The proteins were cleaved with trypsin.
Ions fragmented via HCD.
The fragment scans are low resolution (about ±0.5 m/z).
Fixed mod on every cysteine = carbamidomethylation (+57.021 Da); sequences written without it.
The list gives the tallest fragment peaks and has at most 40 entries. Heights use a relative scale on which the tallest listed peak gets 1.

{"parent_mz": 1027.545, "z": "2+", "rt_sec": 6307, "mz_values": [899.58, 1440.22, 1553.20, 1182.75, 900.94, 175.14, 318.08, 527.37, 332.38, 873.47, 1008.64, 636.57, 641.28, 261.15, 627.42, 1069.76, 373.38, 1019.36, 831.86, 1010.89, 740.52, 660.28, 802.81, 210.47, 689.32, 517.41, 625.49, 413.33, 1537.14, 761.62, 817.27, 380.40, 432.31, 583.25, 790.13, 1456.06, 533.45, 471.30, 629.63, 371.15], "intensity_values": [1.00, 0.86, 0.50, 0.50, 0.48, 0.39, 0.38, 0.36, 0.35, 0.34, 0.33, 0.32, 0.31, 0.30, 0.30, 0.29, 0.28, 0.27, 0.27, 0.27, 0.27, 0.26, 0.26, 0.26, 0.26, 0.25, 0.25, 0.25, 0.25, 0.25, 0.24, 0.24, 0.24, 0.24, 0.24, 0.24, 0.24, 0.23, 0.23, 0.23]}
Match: LMSAVLNQQGLPAAWLDAR (good)
Matched intensity: 30%
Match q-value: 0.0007
Observed mass: 2053.075 Da
Stretches of unproven order: L1-S3, A4-V5, N7-Q9, G10-L11, W15-A18
Annotated peaks:
- 175.14: y1
- 332.38: b3
- 660.28: y5
- 802.81: y7
- 899.58: y8
- 1069.76: y10
- 1440.22: y13
- 1553.20: y14